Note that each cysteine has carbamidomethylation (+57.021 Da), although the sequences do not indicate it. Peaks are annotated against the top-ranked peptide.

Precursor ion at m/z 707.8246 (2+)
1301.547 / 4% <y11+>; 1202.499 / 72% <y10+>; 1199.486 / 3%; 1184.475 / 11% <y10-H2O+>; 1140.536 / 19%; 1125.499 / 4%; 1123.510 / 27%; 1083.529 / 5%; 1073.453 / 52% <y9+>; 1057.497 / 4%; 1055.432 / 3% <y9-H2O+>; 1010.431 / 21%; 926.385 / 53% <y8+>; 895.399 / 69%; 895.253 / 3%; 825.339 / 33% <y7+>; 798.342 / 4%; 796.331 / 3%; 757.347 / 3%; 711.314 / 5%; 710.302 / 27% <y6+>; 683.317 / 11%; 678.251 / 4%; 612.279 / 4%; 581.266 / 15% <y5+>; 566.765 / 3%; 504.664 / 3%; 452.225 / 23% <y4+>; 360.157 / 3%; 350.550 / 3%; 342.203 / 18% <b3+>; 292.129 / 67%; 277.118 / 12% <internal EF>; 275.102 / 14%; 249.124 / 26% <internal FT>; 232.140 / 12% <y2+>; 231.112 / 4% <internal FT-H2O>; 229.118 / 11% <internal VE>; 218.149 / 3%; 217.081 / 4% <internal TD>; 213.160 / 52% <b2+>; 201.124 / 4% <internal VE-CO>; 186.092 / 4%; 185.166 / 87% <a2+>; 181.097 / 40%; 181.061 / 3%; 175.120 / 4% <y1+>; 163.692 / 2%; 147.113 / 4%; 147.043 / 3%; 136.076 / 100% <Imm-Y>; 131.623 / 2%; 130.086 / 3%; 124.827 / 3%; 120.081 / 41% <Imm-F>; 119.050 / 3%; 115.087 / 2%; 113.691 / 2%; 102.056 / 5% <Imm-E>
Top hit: LVEFTDEEGYGR 90%
Monoisotopic mass: 1413.6412 Da
Explained intensity: 65%
Protein match: Splicing factor 3A subunit 3 (SF3A3, Q12874)
Organism: Homo sapiens
Neutral mass: 1413.635 Da
Order not fixed by the main ion series: G9-Y10

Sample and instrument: Derived from Homo sapiens. Conditions of this sample: material: cultured cells; method: SILAC triplex (light, medium, heavy), Q Exactive HCD DDA; mixed cell types: embryonic stem cells, embryonic stem cell-derived MSC, bone marrow-derived MSC; extract: chromatin-bound protein fraction; fraction: 1. MS2 fragmentation method: HCD.